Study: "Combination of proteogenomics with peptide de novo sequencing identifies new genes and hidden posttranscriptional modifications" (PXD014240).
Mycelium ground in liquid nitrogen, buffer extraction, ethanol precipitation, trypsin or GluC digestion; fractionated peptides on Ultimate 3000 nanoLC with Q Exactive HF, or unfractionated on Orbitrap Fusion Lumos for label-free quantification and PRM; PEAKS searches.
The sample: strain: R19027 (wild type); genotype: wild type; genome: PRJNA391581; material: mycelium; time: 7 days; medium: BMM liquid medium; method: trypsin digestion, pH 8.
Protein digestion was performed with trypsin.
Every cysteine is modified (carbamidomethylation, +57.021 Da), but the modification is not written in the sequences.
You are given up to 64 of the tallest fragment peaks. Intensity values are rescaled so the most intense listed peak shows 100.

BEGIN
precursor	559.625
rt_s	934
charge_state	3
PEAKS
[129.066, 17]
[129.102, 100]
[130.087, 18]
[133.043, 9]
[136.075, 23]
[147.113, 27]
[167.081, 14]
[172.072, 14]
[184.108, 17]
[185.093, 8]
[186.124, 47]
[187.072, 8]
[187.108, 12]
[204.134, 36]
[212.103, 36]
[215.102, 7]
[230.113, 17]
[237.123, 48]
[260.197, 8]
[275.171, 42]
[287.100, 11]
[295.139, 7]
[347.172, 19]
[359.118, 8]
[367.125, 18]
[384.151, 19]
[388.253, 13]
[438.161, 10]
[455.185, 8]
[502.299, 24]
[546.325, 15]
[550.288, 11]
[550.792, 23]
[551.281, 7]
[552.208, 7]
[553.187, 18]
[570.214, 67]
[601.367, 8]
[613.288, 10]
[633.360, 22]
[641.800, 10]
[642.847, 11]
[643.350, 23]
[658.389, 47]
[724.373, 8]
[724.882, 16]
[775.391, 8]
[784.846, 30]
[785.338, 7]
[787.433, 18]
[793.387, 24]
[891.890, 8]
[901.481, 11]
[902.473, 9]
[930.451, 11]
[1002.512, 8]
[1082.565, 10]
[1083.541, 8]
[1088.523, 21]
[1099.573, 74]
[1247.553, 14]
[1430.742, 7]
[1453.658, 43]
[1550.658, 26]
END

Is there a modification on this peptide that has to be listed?
Yes. To be listed: deamidation on Q10.

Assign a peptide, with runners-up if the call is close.
GATYGKPTNQ[Deamidated]GVNQLK - 85%; or GATYGKPTN[Deamidated]QGVNQLK - 10%

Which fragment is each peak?
147.113 y1, 260.197 y2, 388.253 y3, 502.299 y4, 601.367 y5, 658.389 y6, 787.433 y7, 901.481 y8, 1002.512 y9, 1099.573 y10, 550.288 y10(2+), 642.847 y12(2+), 724.373 y13(2+), 129.066 b2, 230.113 b3, 129.102 y1-H2O, 130.087 y1-NH3, 1430.742 y13-NH3, 212.103 b3-H2O, 136.075 Imm-Y

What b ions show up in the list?
b2 and b3.

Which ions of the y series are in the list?
y1, y2, y3, y4, y5, y6, y7, y8, y9, y10, y12 and y13.

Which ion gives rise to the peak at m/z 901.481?
That's y8 at m/z 901.481, in other words the last 8 residues (NQGVNQLK), charge 1+.